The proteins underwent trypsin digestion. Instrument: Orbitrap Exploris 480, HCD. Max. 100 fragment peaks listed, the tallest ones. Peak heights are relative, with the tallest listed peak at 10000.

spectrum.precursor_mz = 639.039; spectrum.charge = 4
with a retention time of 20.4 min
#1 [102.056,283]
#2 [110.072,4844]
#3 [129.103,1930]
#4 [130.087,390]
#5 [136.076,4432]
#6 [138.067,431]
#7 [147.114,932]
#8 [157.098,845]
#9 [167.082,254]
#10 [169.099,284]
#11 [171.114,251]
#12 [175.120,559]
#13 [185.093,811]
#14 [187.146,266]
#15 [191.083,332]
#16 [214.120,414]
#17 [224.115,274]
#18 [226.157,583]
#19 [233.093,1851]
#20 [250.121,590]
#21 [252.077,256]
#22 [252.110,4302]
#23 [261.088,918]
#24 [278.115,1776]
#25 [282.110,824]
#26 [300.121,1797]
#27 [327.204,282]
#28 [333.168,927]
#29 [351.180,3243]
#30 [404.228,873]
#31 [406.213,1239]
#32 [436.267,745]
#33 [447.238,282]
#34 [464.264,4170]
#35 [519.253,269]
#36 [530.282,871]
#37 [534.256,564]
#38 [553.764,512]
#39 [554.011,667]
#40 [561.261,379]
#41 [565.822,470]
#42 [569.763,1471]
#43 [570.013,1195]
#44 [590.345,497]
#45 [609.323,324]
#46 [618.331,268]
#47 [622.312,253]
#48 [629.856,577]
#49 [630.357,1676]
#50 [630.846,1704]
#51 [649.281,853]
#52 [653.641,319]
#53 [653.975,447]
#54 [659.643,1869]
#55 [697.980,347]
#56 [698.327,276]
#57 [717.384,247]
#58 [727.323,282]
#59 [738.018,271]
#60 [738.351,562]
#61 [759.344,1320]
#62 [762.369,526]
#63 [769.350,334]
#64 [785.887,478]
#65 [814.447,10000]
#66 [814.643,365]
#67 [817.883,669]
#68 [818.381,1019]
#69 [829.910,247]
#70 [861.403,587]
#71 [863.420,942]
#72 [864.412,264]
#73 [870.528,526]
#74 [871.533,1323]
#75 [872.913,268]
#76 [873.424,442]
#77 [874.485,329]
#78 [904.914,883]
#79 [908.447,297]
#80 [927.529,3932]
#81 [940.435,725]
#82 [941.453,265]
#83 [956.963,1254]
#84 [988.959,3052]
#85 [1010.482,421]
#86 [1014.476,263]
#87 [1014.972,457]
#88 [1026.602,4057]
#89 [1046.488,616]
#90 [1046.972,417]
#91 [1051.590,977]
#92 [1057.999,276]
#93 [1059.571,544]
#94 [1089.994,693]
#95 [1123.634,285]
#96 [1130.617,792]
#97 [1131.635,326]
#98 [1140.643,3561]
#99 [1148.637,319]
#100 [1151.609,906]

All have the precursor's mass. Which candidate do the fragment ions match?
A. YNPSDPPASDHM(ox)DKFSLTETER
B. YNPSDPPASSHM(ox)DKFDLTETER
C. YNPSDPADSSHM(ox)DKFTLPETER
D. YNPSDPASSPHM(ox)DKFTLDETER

YNPSDPASSPHM(ox)DKFTLDETER, option D. Matching the b and y ions to the spectrum gives 10 for A, 13 for B, 11 for C and 18 for D.

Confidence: 99%
Interpreted peaks:
102.056 → E immonium
110.072 → H immonium
136.076 → Y immonium
175.120 → y(1)
250.121 → a(2)
261.088 → b(2)-NH3
278.115 → b(2)
282.110 → internal-PSD-H2O
300.121 → internal-PSD
534.256 → y(4)
569.763 → y(20)++++
570.013 → y(20)++++ iso1
649.281 → y(5)
659.643 → y(17)+++
697.980 → y(18)+++
759.344 → y(20)+++
762.369 → y(6)
769.350 → y(12)++
785.887 → y(13)-CH4SO++
817.883 → y(13)++
818.381 → y(13)++ iso1
861.403 → y(14)++
863.420 → y(7)
872.913 → y(15)-CH4SO++
904.914 → y(15)++
940.435 → y(16)++
956.963 → y(17)-CH4SO++
988.959 → y(17)++
1010.482 → y(8)
1014.476 → y(18)-CH4SO++
1014.972 → y(18)-CH4SO++ iso1
1046.488 → y(18)++
1089.994 → y(19)++
Probably co-isolated: HNVLPVVDATGR, charge 2, m/z 639.36; its peaks: b(2) 252.110, b(3) 351.180, y(4) 404.228, b(4) 464.264, y(5) 519.253, y(8) 814.447, b(8) 874.485, y(9) 927.529, y(10) 1026.602, y(11) 1140.643